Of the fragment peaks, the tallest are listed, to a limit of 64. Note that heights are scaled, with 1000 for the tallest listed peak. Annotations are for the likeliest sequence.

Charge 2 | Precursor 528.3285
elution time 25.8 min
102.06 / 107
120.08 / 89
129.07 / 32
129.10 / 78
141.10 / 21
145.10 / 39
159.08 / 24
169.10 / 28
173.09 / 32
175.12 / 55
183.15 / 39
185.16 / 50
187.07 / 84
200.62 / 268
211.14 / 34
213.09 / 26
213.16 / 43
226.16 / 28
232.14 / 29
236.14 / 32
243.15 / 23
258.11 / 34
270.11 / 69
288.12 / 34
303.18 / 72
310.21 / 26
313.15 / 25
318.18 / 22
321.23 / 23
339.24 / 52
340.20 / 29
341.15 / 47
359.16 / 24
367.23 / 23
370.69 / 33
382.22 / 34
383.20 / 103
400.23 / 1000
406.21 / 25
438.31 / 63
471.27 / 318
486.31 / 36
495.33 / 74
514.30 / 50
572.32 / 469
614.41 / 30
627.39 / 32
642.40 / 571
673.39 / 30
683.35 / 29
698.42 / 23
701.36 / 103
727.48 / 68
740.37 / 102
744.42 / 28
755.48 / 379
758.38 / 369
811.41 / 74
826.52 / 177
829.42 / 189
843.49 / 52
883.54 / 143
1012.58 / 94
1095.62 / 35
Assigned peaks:
673.39  y6
744.42  y7
843.49  y8
213.16  b2
129.10  y1-18
243.15  y2-18
185.16  a2
102.06  imm E
Top candidate: LVVAGEIINK - high, 90%
Mods: none
Molecular formula: C48H86N12O14
Monoisotopic mass: 1054.6386 Da
Precursor error: +3.6 ppm
Explained intensity: 6%
Cleavages seen: 3 of 9
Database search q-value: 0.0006
Precursor neutral mass: 1054.642 Da
Likely co-fragmented peptide: KPIVGFIAGETAPAGR [z=3] - y1 175.12, b2 226.16, y2 232.14, y3 303.18, b3 339.24, y4 400.23, b4 438.31, y5 471.27, b5 495.33, y6 572.32, b6 642.40, y7 701.36, b7 755.48, y8 758.38, b8 826.52, y9 829.42, b9 883.54, b10 1012.58

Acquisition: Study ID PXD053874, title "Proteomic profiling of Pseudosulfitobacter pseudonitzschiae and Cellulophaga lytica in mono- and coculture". The study covers Cellulophaga lytica and Pseudosulfitobacter pseudonitzschiae. Sample conditions: material: cells from agar colonies; medium: RMAR agar (1.2% agar). The enzyme used for digestion was trypsin. Tandem mass spectra were obtained on Orbitrap Exploris 480 by means of HCD fragmentation.